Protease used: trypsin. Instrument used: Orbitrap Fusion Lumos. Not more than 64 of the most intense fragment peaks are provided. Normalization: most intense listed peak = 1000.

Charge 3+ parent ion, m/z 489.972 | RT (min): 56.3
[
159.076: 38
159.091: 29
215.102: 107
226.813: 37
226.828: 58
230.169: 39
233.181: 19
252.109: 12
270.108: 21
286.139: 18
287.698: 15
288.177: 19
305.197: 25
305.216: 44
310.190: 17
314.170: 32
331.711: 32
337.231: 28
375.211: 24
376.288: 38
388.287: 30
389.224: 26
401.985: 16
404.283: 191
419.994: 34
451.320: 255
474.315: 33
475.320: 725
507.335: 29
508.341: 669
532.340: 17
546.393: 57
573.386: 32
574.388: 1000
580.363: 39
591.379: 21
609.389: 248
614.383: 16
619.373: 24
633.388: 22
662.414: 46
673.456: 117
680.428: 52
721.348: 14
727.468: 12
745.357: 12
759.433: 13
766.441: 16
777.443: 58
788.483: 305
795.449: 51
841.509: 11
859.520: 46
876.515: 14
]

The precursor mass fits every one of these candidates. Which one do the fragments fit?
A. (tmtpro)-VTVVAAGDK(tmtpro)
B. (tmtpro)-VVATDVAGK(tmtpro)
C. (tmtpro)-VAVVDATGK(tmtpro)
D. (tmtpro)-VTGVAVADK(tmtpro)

Choose C, (tmtpro)-VAVVDATGK(tmtpro).

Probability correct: 99%
Peak annotations: [(451.320, "y1 +K(tmtpro)"), (508.341, "y2 +G"), (609.389, "y3 +T"), (305.197, "y3++"), (680.428, "y4 +A"), (795.449, "y5 +D"), (404.283, "b1 +(tmtpro)-V"), (475.320, "b2 +A"), (574.388, "b3 +V"), (673.456, "b4 +V"), (788.483, "b5 +D"), (859.520, "b6 +A"), (591.379, "y3-H2O"), (662.414, "y4-H2O"), (331.711, "y4-H2O++"), (777.443, "y5-H2O"), (389.224, "y5-H2O++"), (876.515, "y6-H2O"), (841.509, "b6-H2O"), (376.288, "a1"), (546.393, "a3"), (159.076, "internal TG"), (215.102, "internal VD"), (286.139, "internal VDA"), (314.170, "internal VVD"), (305.216, "whole tag")]